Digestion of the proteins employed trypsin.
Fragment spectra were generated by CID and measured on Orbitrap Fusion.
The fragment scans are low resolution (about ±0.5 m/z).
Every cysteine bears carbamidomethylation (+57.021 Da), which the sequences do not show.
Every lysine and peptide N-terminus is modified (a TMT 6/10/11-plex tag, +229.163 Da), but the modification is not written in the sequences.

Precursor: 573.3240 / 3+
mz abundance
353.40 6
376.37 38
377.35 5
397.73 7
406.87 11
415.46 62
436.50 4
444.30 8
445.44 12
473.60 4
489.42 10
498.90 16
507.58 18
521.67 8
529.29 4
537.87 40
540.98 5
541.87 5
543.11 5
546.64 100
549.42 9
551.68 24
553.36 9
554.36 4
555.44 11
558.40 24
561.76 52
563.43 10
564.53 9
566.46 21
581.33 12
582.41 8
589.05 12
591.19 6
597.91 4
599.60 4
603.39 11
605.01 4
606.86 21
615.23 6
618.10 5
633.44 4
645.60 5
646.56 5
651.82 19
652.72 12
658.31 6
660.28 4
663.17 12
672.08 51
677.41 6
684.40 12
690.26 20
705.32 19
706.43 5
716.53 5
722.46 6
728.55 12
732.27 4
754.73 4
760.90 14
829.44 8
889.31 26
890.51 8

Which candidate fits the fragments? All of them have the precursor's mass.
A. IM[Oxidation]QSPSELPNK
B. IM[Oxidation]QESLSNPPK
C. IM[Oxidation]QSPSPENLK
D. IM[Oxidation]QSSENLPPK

C
For the b and y ions, the match counts are 8 for A, 5 for B, 11 for C and 6 for D.

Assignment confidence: near certain
Fragment assignments: y(1) 376.37 | y(1) M+1 377.35 | y(5)++ 415.46 | b(6)++ 445.44 | y(2) 489.42 | y(7)++ 507.58 | b(8)-H2O++ 549.42 | b(8)++ 558.40 | y(3) 603.39 | b(10)++ 672.08 | b(4) 705.32 | b(4) M+1 706.43 | y(4) 732.27 | y(5) 829.44 | b(6) 889.31